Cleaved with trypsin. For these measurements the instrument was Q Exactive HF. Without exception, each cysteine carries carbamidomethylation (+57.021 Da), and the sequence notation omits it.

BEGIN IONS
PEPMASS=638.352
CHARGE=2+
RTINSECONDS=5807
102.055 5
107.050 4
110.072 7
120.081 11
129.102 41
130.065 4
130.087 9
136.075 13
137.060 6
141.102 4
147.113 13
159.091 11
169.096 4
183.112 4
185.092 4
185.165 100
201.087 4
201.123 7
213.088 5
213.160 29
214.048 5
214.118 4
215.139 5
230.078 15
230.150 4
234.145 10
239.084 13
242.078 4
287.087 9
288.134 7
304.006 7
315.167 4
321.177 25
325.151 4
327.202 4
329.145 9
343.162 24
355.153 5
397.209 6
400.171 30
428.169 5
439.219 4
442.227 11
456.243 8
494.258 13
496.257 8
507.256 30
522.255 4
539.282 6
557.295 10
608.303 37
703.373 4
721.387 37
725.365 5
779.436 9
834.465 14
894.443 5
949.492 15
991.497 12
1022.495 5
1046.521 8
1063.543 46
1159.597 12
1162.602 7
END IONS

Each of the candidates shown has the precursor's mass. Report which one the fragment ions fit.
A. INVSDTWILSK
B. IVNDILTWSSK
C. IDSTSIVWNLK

Option: B; peptide: IVNDILTWSSK. Matched b and y ions: 5 for A, 13 for B and 2 for C.

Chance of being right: 99%
Peak labels:
ion	m/z
y1-H2O	129.10
y1-NH3	130.09
y1	147.11
immonium W	159.09
a2	185.17
b2	213.16
int VN	214.12
int LT	215.14
int ND	230.08
y2	234.15
int TW	288.13
y3	321.18
b3	327.20
int VND	329.15
int NDI	343.16
b4	442.23
int NDIL	456.24
y4	507.26
y5	608.30
y6-H2O	703.37
y6	721.39
y7	834.47
y8	949.49
y9-NH3	1046.52
y9	1063.54
y10	1162.60